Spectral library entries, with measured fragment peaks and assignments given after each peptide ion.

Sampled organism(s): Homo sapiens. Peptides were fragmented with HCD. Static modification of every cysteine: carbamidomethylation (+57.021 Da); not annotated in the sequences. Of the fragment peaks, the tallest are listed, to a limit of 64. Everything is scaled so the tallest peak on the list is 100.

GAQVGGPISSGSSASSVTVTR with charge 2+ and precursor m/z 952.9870
[101.071,50%] = a2
[110.072,7%]
[112.220,6%]
[113.108,29%]
[114.111,42%]
[117.115,49%]
[121.122,15%]
[129.066,15%] = b2
[129.103,13%]
[136.076,8%]
[139.434,7%]
[141.103,11%]
[147.113,7%]
[155.082,7%] = GP internal
[175.119,9%] = y1
[183.150,7%]
[201.183,13%]
[204.087,8%]
[219.194,9%]
[238.289,7%]
[257.125,81%] = b3
[276.167,12%] = y2
[297.192,8%]
[304.227,7%]
[305.031,41%]
[308.317,7%]
[314.148,8%]
[325.187,9%] = GGPI internal
[375.965,7%]
[382.172,16%]
[424.257,8%]
[425.215,8%]
[426.989,7%]
[440.736,8%]
[451.318,8%]
[452.276,8%]
[461.747,7%]
[476.283,16%] = y4
[525.517,7%]
[550.356,14%]
[550.688,33%]
[551.023,7%]
[673.428,7%]
[718.370,24%] = y15^2+
[741.103,7%]
[749.411,10%] = y7
[881.705,45%]
[882.691,11%]
[899.717,45%]
[900.701,11%]
[907.479,14%] = y9
[915.403,7%]
[917.715,10%]
[954.676,8%]
[994.517,28%] = y10
[1051.537,50%] = y11
[1138.569,60%] = y12
[1225.602,100%] = y13
[1338.686,8%] = y14
[1435.744,56%] = y15
[1492.759,42%] = y16
[1548.451,6%]
[1549.783,69%] = y17
[1618.569,9%]
Estimated confidence: 99%